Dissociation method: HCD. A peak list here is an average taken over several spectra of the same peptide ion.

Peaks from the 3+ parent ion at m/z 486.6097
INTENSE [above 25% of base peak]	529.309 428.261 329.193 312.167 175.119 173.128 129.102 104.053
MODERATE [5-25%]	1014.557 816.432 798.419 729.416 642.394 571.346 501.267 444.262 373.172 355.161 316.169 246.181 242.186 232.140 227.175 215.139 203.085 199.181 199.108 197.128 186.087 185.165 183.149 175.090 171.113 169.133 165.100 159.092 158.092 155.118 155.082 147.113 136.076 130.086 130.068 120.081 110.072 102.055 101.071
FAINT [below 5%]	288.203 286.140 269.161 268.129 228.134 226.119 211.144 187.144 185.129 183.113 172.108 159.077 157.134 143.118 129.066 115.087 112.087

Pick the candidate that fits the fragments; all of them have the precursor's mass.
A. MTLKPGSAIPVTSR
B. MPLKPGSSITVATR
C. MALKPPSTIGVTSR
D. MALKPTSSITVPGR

D, namely MALKPTSSITVPGR.

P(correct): 0.99
Assignments: Imm-M 104.053 | Imm-R-NH3 112.087 | internal PG 155.082 | internal AL-CO 157.134 | y1-NH3 158.092 | y3++ 165.100 | internal VP-CO 169.133 | internal PT-CO 171.113 | a2 175.090 | y1 175.119 | internal AL 185.129 | internal IT-CO 187.144 | internal VP 197.128 | internal PT 199.108 | b2 203.085 | internal IT 215.139 | y2 232.140 | internal LK 242.186 | internal PTS-H2O 268.129 | internal PTS 286.140 | y3-NH3 312.167 | b3 316.169 | y3 329.193 | internal PTSS 373.172 | y4 428.261 | b4 444.262 | y5 529.309 | y6 642.394 | prec++ 729.416 | b8-H2O 798.419 | b8 816.432 | y10 1014.557